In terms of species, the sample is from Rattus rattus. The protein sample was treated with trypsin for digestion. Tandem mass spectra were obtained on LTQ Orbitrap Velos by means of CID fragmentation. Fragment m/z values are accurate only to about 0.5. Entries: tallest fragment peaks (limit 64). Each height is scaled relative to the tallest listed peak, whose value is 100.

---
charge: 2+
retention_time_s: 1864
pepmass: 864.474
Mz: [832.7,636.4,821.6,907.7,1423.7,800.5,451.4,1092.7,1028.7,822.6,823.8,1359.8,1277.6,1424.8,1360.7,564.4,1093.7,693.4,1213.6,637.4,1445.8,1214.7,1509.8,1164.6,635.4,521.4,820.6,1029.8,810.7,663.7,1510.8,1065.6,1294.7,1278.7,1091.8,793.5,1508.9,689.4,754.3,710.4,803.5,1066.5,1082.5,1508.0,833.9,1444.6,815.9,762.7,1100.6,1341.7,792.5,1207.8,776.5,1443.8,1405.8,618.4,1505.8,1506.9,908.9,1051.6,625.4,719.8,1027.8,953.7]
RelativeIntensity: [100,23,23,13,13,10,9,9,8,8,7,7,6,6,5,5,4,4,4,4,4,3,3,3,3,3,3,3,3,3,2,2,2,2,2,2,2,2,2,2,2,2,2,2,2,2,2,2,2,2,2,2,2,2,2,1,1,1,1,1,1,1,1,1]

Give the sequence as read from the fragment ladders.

The precursor appears at m/z 864.474 with charge 2+; its neutral mass is 1726.933 Da.

We read the y series from the C-terminus, starting from water plus a proton (19.018):
y1 451.4: +432.4 = K(+304.21)
y2 564.4: +113.0 = L/I
y3 663.7: +99.3 = V
y4 810.7: +147.0 = a mass that would fit F, or M(+15.99)
y5 907.7: +97.0 = P
y7 1092.7: +185.0 = a gap consistent with A + N, or G + Q
Subtracting the last y ion from MH+: 635.2 = an open gap

b series (read from the N-terminus; start 1.007, a proton):
b2 521.4: +520.4 = a gap consistent with D + T, or E + S, after taking off the terminal +304.21
b3 636.4: +115.0 = D
b4 693.4: +57.0 = G
b5 821.6: +128.2 = Q
b7 1065.6: +244.0 = a gap consistent with D + E, or F + P, or L/I + M, or M(+15.99) + P
b8 1164.6: +99.0 = V
b9 1277.6: +113.0 = L/I
Gap from the last b ion to MH+ - H2O: 432.3 = K(+304.21)

Reading, N- to C-terminus: [520.4 Da]DGQP[147.0 Da]VLK(+304.21) (unresolved stretches are given as masses). L = Leu or Ile.

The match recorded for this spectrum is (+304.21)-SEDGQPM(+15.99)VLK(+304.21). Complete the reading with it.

(+304.21)-SE weighs 520.280, for the gap of 520.4.
M(+15.99) weighs 147.035, for the gap of 147.0.
Calculated mass 1726.938 Da; observed 1726.933 Da.

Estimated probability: 0.99
Peaks accounted for: y1 at 451.4, y2 at 564.4, y3 at 663.7, y4 at 810.7, y5 at 907.7, y7 at 1092.7, b2 at 521.4, b3 at 636.4, b4 at 693.4, b5 at 821.6, b7 at 1065.6, b8 at 1164.6, b9 at 1277.6, b3 13C at 637.4, b5 13C at 822.6, y5 13C at 908.9, b7 13C at 1066.5, y7 13C at 1093.7, b9 13C at 1278.7